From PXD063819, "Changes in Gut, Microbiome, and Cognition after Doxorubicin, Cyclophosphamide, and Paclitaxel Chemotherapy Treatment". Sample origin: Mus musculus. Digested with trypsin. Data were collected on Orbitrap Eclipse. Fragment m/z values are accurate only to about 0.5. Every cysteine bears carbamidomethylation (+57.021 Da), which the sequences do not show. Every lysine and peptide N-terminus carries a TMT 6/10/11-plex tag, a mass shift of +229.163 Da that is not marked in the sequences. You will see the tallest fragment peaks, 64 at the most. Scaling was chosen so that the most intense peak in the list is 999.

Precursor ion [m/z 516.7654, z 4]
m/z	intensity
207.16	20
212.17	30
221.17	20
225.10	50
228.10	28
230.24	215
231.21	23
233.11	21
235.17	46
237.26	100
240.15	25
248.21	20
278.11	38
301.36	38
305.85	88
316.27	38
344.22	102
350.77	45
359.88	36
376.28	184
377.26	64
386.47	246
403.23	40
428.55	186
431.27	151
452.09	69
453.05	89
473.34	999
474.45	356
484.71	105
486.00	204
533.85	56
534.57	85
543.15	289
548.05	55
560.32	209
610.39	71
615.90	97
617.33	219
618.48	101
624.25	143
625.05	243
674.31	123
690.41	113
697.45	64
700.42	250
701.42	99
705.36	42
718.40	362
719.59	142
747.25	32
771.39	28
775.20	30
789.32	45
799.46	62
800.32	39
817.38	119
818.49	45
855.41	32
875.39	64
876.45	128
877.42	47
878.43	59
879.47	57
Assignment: NSEGTVYNDGTSHPK, near certain
Mods: only the fixed ones
Monoisotopic mass: 2063.0325 Da
Precursor error: -0.0 ppm
Share of listed intensity explained: 64%
Bonds covered: 12 of 14
Protein's organism: Mus musculus
Stretches of unproven order: Y7-N8, G10-T11
Assigned peaks:
376.28  y1 +K
473.34  y2 +P
237.26  y2(2+)
610.39  y3 +H
305.85  y3(2+)
697.45  y4 +S
855.41  y6 +GT
428.55  y6(2+)
486.00  y7(2+) +D
624.25  y9(2+) +YN
674.31  y10(2+) +V
344.22  b1 +N
431.27  b2 +S
560.32  b3 +E
617.33  b4 +G
718.40  b5 +T
700.42  b5-18
799.46  b6-18
316.27  a1
403.23  a2
690.41  a5
817.38  b6 or y13(2+)
377.26  y1 isotope
474.45  y2 isotope
618.48  b4 isotope
701.42  b5-18 isotope
719.59  b5 isotope
800.32  b6-18 isotope